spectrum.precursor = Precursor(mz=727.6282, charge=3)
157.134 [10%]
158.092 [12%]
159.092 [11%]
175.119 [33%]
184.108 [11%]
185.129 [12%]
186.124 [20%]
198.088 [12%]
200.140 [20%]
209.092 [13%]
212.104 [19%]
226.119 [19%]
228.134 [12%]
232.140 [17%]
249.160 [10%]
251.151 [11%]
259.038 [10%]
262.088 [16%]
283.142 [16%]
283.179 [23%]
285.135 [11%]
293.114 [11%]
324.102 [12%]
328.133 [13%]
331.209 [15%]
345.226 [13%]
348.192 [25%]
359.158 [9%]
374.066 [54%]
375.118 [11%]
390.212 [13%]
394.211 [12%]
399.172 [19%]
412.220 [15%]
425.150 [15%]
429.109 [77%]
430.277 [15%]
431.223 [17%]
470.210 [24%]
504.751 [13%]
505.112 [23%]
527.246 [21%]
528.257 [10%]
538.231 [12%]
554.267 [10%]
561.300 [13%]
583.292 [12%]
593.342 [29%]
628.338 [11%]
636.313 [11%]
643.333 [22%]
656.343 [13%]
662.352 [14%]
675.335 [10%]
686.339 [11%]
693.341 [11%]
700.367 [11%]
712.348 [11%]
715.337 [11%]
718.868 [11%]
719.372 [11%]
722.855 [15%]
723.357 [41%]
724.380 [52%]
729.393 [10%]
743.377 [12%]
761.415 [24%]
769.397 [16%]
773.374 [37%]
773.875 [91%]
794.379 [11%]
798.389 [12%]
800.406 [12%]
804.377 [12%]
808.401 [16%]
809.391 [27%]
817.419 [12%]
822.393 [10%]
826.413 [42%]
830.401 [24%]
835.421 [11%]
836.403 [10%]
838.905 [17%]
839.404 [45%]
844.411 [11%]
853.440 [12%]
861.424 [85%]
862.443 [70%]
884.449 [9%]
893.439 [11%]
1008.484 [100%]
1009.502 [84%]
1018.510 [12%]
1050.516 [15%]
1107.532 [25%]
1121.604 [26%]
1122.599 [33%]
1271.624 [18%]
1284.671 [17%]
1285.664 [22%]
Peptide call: C[Pyro-carbamidomethyl]DDMMTC[Carbamidomethyl]YLFHMYVGVR, 75% or other, 25%
Measured neutral mass: 2179.863 Da
Peak assignments:
158.092  y1-NH3
175.119  y1
259.038  b2
331.209  y3
374.066  b3
425.150  internal-TC[Carbamidomethyl]Y
430.277  y4
431.223  y7++
504.751  y8++
505.112  b4
538.231  internal-TC[Carbamidomethyl]YL
561.300  y9++
593.342  y5
722.855  y11++
724.380  y6
773.374  y12++
844.411  y7-NH3
1121.604  y9
1122.599  y9 13C
1284.671  y10
1285.664  y10 13C

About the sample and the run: The sample derives from Mus musculus. Conditions of this sample: material: tibialis anterior muscle (pooled); extract: diGly (K-ε-GG) ubiquitin remnant peptide enrichment. Peptides were produced with trypsin as the protease. Spectra were acquired by HCD fragmentation; the instrument was Orbitrap Fusion Lumos.